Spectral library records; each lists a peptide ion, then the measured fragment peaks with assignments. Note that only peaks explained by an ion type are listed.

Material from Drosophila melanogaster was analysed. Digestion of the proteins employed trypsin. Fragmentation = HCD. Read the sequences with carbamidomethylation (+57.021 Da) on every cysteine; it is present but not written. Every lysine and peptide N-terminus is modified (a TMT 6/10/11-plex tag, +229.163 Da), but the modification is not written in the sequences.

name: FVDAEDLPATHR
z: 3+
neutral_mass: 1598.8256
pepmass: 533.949
110.072 0.88 = H immonium
112.087 0.08 = R-NH3 immonium
120.081 0.60 = F immonium
158.093 0.19 = y1-NH3
175.119 1.00 = y1
230.170 0.92 = intact tag
291.162 0.11 = y5 2+
295.151 0.08 = y2-NH3
349.245 0.11 = a1
377.240 0.29 = b1
413.226 0.19 = y3
476.309 0.15 = b2
484.264 0.35 = y4
581.317 0.63 = y5
591.335 0.52 = b3
662.373 0.21 = b4
906.442 0.33 = b6
How sure: 99%

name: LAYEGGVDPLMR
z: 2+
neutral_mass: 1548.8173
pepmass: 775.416
112.087 0.06 = R-NH3 immonium
136.076 0.31 = Y immonium
158.093 0.13 = y1-NH3
175.119 0.57 = y1
230.170 0.70 = intact tag
289.133 0.09 = y2-NH3
315.260 0.16 = a1
343.255 0.23 = b1
414.292 0.18 = b2
499.270 0.11 = y4-NH3
516.297 1.00 = y4
577.355 0.06 = b3
631.326 0.06 = y5
706.399 0.08 = b4
820.443 0.08 = b6
821.445 0.09 = b6 M+1
1034.538 0.15 = b8
How sure: 99%

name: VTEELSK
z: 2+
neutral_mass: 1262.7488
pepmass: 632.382
230.170 1.00 = intact tag
231.098 0.04 = int. TE
301.244 0.27 = a1
329.239 0.25 = b1
360.141 0.05 = int. TEE
376.277 0.18 = y1
402.292 0.03 = a2
430.287 0.08 = b2
463.309 0.22 = y2
531.336 0.07 = a3
541.319 0.02 = b3-H2O
559.331 0.16 = b3
576.394 0.15 = y3
623.378 0.08 = precursor-H2O 2+
660.378 0.11 = a4
687.427 0.03 = y4-H2O
688.373 0.34 = b4
705.436 0.14 = y4
773.462 0.05 = a5
801.458 0.17 = b5
816.469 0.02 = y5-H2O
834.480 0.10 = y5
860.496 0.02 = a6
888.489 0.08 = b6
917.518 0.03 = y6-H2O
935.528 0.31 = y6
How sure: 99%

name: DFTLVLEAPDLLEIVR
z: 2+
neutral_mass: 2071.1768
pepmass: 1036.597
120.081 0.43 = F immonium
175.119 0.65 = y1
230.170 0.70 = intact tag
326.171 0.65 = int. PDL
345.198 1.00 = b1
387.270 0.32 = y3
492.265 0.67 = b2
565.314 0.27 = a3
593.315 0.63 = b3
706.399 0.51 = b4
742.482 0.68 = y6
805.467 0.56 = b5
How sure: 99%

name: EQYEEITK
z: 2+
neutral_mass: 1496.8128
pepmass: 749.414
102.055 0.07 = E immonium
136.076 0.06 = Y immonium
230.170 1.00 = intact tag
331.218 0.20 = a1
359.212 0.36 = b1
376.276 0.17 = y1
459.277 0.10 = a2
477.324 0.11 = y2
487.272 0.36 = b2
622.342 0.12 = a3
650.335 0.13 = b3
751.384 0.12 = a4
779.377 0.24 = b4
880.428 0.07 = a5
908.420 0.06 = b5
How sure: 99%

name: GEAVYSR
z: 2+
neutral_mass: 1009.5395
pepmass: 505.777
102.055 0.05 = E immonium
112.087 0.13 = R-NH3 immonium
136.076 0.84 = Y immonium
143.118 0.05 = int. AV-CO
158.092 0.38 = y1-NH3
171.113 0.05 = int. AV
175.119 0.70 = y1
201.087 0.10 = int. EA
223.108 0.09 = int. YS-CO
230.170 0.51 = intact tag
244.141 0.04 = y2-H2O
245.124 0.31 = y2-NH3
251.103 0.09 = int. YS
262.151 0.10 = y2
287.192 0.09 = b1
300.156 0.04 = int. EAV
388.239 0.13 = a2
408.188 0.16 = y3-NH3
416.234 0.48 = b2
425.214 0.05 = y3
459.276 0.22 = a3
487.271 1.00 = b3
524.283 0.05 = y4
558.345 0.24 = a4
586.340 0.42 = b4
595.320 0.13 = y5
How sure: 99%